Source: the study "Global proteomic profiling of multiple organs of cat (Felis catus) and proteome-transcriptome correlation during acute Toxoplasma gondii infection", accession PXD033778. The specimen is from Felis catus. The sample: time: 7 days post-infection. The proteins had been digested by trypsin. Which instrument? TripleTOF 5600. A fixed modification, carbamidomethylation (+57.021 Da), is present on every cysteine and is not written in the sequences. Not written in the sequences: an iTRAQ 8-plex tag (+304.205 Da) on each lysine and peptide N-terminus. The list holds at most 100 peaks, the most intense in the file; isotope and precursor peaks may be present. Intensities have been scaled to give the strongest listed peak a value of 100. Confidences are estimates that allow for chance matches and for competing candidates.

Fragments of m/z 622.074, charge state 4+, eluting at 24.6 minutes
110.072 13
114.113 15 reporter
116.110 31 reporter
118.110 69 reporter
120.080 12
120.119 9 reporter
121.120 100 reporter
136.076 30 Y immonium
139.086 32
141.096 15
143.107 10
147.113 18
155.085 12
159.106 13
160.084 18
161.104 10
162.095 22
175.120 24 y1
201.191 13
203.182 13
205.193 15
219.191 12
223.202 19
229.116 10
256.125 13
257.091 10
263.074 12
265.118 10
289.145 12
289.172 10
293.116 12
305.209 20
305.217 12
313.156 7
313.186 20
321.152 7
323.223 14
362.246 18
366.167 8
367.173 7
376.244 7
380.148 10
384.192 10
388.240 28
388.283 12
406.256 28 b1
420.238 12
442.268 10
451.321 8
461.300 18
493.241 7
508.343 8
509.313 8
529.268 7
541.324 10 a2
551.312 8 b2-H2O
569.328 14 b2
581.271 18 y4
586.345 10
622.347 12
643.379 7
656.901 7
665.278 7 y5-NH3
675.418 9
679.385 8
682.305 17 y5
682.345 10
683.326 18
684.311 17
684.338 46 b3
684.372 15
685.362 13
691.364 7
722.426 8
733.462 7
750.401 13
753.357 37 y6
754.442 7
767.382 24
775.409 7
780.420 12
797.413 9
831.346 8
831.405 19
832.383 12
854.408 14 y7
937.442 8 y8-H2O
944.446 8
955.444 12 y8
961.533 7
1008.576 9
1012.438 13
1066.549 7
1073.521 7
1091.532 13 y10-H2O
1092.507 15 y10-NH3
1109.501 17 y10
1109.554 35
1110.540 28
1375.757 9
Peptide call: TYDM(ox)LKPGTTATYENR
Confidence: very strong, 99%
Molecular formula: C94[13C]14H173N27[15N]2O35S
Theoretical neutral mass: 2484.2780 Da
Bonds covered: 10 of 15
Source protein: Plakophilin 2 (PKP2, A0ABI7ZDT9)
Protein's organism: Felis catus
Precursor neutral mass: 2484.267 Da
Order taken from the database: M4-K6, P7-G8, Y13-N15